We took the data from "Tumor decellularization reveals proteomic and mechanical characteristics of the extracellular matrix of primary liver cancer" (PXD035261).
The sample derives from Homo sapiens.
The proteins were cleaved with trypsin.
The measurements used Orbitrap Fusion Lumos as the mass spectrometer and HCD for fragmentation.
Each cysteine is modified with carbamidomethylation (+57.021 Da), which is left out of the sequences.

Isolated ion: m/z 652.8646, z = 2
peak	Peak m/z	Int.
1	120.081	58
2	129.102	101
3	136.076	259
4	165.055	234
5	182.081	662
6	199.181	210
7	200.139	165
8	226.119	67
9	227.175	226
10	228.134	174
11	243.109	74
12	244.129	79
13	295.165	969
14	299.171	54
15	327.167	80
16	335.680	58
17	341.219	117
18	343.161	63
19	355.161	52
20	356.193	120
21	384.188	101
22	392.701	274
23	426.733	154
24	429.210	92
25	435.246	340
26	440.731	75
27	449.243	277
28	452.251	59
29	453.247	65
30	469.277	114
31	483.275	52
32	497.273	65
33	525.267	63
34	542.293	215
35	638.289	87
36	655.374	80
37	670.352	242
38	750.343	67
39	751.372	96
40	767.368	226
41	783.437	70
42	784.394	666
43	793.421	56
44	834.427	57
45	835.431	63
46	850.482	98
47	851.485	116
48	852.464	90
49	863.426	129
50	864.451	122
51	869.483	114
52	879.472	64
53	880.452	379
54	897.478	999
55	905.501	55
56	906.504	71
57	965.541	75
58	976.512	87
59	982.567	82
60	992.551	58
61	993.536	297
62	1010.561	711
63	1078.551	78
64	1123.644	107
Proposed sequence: DKNALQNIILY
Confidence in the match: confident
Calculated mass: 1303.7136 Da | Cleavages seen: 8 of 10 | Species: Homo sapiens | Termini: one end was not made by the enzyme
Ions assigned: 136.076 immonium Y | 182.081 y1 | 199.181 int II-CO | 200.139 int NI-CO | 226.119 b2-H2O | 227.175 int II | 228.134 int NI | 243.109 int QN | 244.129 b2 | 295.165 y2 | 299.171 int NAL | 327.167 b6-NH3 2+ | 335.680 b6 2+ | 341.219 int NII | 356.193 int LQN | 384.188 b7-NH3 2+ | 392.701 b7 2+ | 429.210 b4 | 440.731 b8-NH3 2+ | 449.243 b8 2+ | 469.277 int LQNI | 497.273 b9-NH3 2+ | 525.267 b5-NH3 | 542.293 b5 | 670.352 b6 | 767.368 b7-NH3 | 784.394 b7 | 869.483 a8 | 879.472 b8-H2O | 880.452 b8-NH3 | 897.478 b8 | 982.567 a9 | 992.551 b9-H2O | 993.536 b9-NH3 | 1010.561 b9 | 1123.644 b10